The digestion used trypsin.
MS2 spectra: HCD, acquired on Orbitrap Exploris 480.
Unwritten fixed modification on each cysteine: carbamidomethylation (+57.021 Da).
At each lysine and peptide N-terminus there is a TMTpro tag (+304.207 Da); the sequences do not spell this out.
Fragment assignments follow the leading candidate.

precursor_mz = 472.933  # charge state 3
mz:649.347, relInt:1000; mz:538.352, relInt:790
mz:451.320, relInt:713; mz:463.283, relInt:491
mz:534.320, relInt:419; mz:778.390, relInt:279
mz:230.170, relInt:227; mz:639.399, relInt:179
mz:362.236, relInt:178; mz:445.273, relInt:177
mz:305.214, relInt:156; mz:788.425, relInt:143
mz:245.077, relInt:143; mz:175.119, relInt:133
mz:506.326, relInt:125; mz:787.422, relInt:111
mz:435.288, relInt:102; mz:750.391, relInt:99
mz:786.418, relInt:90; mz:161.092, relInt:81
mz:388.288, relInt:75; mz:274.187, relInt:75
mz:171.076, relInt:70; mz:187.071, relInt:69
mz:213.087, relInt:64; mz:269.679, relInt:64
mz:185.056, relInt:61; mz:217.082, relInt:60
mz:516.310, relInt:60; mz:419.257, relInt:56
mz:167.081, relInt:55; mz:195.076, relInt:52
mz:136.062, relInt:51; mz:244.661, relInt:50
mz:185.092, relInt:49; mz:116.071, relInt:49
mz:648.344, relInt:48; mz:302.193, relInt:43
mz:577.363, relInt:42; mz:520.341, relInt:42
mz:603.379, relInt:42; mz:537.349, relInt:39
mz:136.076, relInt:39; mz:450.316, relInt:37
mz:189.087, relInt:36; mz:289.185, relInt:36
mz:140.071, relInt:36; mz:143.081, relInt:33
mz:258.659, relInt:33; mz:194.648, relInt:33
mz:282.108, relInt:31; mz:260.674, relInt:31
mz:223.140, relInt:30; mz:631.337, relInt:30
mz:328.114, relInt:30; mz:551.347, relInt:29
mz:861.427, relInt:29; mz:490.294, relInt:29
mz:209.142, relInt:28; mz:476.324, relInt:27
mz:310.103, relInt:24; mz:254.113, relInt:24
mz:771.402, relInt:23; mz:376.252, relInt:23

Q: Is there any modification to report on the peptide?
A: No modifications to list.

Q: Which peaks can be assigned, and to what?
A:
  451.320 y1 +K
  538.352 y2 +S
  269.679 y2²⁺
  639.399 y3 +T
  362.236 b1 +G
  463.283 b2 +T
  534.320 b3 +A
  649.347 b4 +D
  778.390 b5 +E
  520.341 y2-H2O
  260.674 y2-H2O²⁺
  445.273 b2-H2O
  516.310 b3-H2O
  631.337 b4-H2O
  861.427 b6-H2O
  435.288 a2
  506.326 a3
  750.391 a5
  161.092 int. TS-CO
  171.076 int. TS-H2O
  187.071 int. AD
  189.087 int. TS
  217.082 int. DE-CO
  245.077 int. DE
  305.214 tag ion

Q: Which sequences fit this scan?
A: GTADETSK
Probability: 0.99
Alternative assignments: nothing close

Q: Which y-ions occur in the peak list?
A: y1, y2 and y3.